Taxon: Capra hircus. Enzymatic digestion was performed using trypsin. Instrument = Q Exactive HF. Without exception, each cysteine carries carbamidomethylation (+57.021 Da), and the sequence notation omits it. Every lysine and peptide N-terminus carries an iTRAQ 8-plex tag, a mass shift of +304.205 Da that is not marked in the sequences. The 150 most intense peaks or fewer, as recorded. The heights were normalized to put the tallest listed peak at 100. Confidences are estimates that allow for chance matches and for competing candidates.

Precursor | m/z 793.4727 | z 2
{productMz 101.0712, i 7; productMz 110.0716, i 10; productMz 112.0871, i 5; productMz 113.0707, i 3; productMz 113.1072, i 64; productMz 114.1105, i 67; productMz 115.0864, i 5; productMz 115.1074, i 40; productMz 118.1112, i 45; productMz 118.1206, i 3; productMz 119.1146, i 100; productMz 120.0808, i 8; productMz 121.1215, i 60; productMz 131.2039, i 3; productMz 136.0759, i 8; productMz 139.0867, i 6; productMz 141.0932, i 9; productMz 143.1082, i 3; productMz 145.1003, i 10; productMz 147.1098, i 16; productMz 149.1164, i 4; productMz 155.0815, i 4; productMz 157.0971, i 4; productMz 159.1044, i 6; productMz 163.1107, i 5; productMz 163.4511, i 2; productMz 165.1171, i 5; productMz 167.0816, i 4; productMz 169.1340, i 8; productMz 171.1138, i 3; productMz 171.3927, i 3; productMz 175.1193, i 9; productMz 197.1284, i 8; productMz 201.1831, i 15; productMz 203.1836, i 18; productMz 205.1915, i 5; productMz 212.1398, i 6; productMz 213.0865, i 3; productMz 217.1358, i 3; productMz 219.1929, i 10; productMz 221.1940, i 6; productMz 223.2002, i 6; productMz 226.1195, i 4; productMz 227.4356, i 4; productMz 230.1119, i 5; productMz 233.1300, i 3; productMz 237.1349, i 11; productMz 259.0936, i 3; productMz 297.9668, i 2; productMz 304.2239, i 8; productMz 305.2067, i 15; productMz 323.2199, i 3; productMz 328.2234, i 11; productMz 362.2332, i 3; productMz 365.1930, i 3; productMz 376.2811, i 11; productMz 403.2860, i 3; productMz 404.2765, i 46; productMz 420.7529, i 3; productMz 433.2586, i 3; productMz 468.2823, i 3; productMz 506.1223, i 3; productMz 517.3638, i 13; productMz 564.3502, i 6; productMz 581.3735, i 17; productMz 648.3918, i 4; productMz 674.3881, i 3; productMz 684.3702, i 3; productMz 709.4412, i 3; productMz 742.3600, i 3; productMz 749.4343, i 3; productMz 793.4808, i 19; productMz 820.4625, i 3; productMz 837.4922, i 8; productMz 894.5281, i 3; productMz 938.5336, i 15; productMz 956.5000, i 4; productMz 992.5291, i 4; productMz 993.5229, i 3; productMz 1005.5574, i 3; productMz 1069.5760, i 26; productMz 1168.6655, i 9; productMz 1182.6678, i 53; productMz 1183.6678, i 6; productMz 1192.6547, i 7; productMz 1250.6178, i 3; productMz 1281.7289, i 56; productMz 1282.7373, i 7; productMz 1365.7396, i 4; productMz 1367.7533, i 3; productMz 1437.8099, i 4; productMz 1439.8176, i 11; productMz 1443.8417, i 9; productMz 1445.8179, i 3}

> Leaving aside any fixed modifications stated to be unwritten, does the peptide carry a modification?
No.

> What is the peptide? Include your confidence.
VLMTQQPRPVL
Assignment confidence: 0.99

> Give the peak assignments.
101.0712 is imm. Q, 112.0871 is imm. R-NH3, 113.1072 is reporter ion, 114.1105 is reporter ion, 115.1074 is reporter ion, 118.1112 is reporter ion, 118.1206 is reporter ion, 119.1146 is reporter ion, 121.1215 is reporter ion, 328.2234 is y3, 376.2811 is a1, 404.2765 is b1, 517.3638 is b2, 564.3502 is y5-NH3, 581.3735 is y5, 648.3918 is b3, 709.4412 is y6, 820.4625 is y7-NH3, 837.4922 is y7, 938.5336 is y8, 1005.5574 is b6, 1069.5760 is y9, 1182.6678 is y10, 1183.6678 is y10 13C, 1437.8099 is b10-NH3

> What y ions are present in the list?
y3, y5, y6, y7, y8, y9 and y10.

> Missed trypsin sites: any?
Missed sites: 0.

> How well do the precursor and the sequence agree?
A theoretical m/z of 793.4737 puts the error at -1.3 ppm.

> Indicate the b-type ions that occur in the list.
b1, b2, b3 and b6.